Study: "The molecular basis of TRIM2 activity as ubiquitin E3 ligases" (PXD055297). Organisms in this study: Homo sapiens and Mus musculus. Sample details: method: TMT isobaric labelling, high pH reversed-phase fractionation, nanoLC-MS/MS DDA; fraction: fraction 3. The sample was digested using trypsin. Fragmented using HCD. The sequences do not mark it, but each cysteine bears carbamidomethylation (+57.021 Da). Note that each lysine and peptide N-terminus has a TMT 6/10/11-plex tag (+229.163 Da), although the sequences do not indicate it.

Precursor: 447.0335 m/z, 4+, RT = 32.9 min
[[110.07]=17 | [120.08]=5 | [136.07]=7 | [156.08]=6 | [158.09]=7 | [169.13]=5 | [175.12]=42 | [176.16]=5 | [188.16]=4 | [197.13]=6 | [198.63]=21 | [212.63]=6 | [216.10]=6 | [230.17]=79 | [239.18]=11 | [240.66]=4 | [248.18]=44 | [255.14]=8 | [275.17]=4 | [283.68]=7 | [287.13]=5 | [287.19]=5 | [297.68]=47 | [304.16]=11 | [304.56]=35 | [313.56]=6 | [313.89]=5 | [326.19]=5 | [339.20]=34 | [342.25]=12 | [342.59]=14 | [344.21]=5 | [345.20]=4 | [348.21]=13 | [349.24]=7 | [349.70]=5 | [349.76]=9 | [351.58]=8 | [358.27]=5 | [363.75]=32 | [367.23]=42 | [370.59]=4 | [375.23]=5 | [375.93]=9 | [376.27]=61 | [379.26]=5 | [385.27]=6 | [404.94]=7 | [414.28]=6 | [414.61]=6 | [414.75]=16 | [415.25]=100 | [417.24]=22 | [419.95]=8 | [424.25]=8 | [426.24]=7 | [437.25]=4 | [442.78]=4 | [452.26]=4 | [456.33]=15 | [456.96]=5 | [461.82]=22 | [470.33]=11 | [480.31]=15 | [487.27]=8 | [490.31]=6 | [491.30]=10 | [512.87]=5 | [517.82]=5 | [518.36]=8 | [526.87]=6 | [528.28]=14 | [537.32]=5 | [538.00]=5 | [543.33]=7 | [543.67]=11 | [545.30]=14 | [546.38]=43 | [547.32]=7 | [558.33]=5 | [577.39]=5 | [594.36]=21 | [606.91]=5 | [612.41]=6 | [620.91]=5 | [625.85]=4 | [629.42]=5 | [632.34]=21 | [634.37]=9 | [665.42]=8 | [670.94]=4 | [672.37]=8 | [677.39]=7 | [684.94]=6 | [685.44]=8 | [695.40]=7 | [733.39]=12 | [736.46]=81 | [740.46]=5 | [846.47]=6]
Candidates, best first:
#1 RKPVLTSQLER (prob. 99%)
Modifications: only the fixed ones
Bond coverage: 7 of 10
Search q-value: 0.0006
Species: Mus musculus
Observed mass: 1784.105 Da
Residues the ladder does not order: R1-V4
Identified fragments: y1-NH3 158.09, y1 175.12, cleaved tag 230.17, y2-NH3 287.13, y2 304.16, b4 3+ 313.89, b5 3+ 351.58, a1 358.27, b2-NH3 2+ 363.75, b6 3+ 385.27, b7 3+ 414.28, y3 417.24, precursor-NH3 4+ 442.78, b8 3+ 456.96, b4-NH3 2+ 461.82, b4 2+ 470.33, b5-NH3 2+ 518.36, b5 2+ 526.87, y4-NH3 528.28, y4 545.30, b6 2+ 577.39, b7-NH3 2+ 612.41, b7 2+ 620.91, y5 632.34, b8 2+ 684.94, b8 2+ isotope 685.44, y6 733.39, y7 846.47